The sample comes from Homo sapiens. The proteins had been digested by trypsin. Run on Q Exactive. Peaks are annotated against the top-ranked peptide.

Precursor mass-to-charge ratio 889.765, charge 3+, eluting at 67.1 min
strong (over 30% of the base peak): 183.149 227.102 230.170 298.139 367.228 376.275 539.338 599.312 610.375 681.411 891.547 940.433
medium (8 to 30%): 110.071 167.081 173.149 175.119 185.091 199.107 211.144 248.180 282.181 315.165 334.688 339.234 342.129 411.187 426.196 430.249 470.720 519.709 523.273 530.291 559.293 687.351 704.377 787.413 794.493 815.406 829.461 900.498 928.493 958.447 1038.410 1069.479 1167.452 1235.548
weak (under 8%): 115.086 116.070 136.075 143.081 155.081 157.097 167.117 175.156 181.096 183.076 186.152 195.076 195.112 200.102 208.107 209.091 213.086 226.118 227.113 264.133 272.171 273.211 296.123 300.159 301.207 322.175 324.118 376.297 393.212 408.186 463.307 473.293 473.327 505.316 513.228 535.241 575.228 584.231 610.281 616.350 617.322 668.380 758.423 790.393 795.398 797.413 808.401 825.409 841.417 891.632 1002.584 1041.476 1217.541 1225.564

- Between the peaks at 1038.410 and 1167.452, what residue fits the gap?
  It works out to 129.042, which fits glutamate (E) (residue mass 129.043).

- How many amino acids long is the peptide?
  Peptide length = 19 residues.

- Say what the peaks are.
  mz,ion
110.071,immonium H
115.086,internal-AA-CO
136.075,immonium Y
143.081,internal-AA
157.097,internal-PS-CO
167.081,internal-PS-H2O
183.149,internal-PI-CO
185.091,internal-PS
199.107,internal-PE-CO
200.102,internal-AQ
209.091,internal-PE-H2O
211.144,internal-PI
226.118,internal-QP
227.102,internal-PE
230.170,cleaved tag
282.181,internal-PIA
298.139,internal-PEA
300.159,b3-H3PO4^2
324.118,internal-PED-H2O
339.234,a1
342.129,internal-PED
367.228,b1
376.275,y1
411.187,internal-EPSP
426.196,internal-PEAQ
470.720,b6-H3PO4^2
519.709,b6^2
530.291,b2
535.241,b7-H3PO4^2
539.338,y2
575.228,b7-H2O^2
584.231,b7^2
599.312,b3-H3PO4
610.281,internal-PSPEAQ
610.375,y3
681.411,y4
794.493,y5
825.409,b5-H3PO4
891.547,y6
940.433,b6-H3PO4
1002.584,y7-NH3
1038.410,b6
1167.452,b7

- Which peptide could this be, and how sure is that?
  (tmt)-HYS(ph)PEDEPSPEAQPIAAYK(tmt)
Probability: 0.99

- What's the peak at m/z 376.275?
  At m/z 376.275 the ion is y1, which denotes the last residue (K), charge 1+.

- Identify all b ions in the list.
  b1, b2, b6 and b7.

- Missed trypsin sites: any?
  Count: 0.